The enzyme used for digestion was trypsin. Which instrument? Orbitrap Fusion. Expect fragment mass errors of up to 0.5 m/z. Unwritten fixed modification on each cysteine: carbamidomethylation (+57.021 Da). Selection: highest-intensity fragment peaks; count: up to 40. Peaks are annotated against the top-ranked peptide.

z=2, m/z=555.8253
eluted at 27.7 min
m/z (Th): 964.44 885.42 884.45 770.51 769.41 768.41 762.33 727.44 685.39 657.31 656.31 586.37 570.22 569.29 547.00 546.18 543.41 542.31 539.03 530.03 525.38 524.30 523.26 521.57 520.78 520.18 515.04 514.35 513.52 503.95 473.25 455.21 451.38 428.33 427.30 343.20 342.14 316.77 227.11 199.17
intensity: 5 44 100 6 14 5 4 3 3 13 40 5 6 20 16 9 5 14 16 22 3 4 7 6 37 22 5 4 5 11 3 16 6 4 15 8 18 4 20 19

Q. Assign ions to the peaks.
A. 343.20 = y3; 569.29 = y5; 656.31 = y6; 769.41 = y7; 884.45 = y8; 227.11 = b2; 342.14 = b3; 455.21 = b4; 542.31 = b5; 768.41 = b7; 964.44 = b9; 199.17 = a2; 427.30 = a4; 547.00 = p-H2O++; 543.41 = b5 iso1; 570.22 = y5 iso1; 657.31 = y6 iso1; 770.51 = y7 iso1; 885.42 = y8 iso1

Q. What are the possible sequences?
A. LIDISPEPVK
Probability correct: 99%

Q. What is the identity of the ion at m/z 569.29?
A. You are looking at y5 at m/z 569.29, which corresponds to the last 5 residues (PEPVK), charge 1+.

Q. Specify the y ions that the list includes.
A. y3, y5, y6, y7 and y8.

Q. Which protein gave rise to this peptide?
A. Transglutaminase-like domain-containing protein (B2M23_13865, A0AAC9W3Y8), residues 193 to 202; number of other genes with the same peptide: 2.

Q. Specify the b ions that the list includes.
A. b2, b3, b4, b5, b7 and b9.